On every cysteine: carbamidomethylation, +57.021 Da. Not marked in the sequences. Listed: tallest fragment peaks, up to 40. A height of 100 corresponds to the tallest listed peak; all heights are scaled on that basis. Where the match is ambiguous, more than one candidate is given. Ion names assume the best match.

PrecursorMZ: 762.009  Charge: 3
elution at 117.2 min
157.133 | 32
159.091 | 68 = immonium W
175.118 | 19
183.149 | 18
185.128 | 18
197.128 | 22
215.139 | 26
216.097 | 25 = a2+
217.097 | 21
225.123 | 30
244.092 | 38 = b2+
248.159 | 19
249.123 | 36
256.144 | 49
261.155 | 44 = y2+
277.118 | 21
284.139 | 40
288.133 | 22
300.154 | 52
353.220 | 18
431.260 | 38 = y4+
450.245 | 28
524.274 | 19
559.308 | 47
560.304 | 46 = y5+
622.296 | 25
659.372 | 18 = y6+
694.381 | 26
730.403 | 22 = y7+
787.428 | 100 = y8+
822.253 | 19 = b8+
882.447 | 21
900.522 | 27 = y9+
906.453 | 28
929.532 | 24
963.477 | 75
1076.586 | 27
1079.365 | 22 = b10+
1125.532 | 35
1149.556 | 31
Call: DQGGCGSCWAFSAIGAVEGINK
Chance of being right: 90%
PTMs: only the fixed ones; Molecular formula: C96H146N28O33S2; Theoretical neutral mass: 2283.0049 Da; Explained intensity: 36%; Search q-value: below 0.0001; Observed mass: 2283.005 Da; Order not shown by the fragments: D1-Q2, G3-C8, W9-A10, F11-A13, G19-I20, N21-K22
Likely interfering peptide: AIDVNEFLGDFGAR (2+, m/z 762.37): y1+ 175.118, b2+ 185.128, b3+ 300.154, y4+ 450.245, y6+ 622.296, y8+ 882.447, y10+ 1125.532

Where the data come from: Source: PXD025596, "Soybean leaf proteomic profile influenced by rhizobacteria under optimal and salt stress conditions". Sample origin: Glycine max. Experimental condition: material: leaf; setting: growth chamber, vermiculite; time: 28 days after planting. The peptides come from proteins digested with trypsin. Tandem mass spectra were obtained on Q Exactive HF.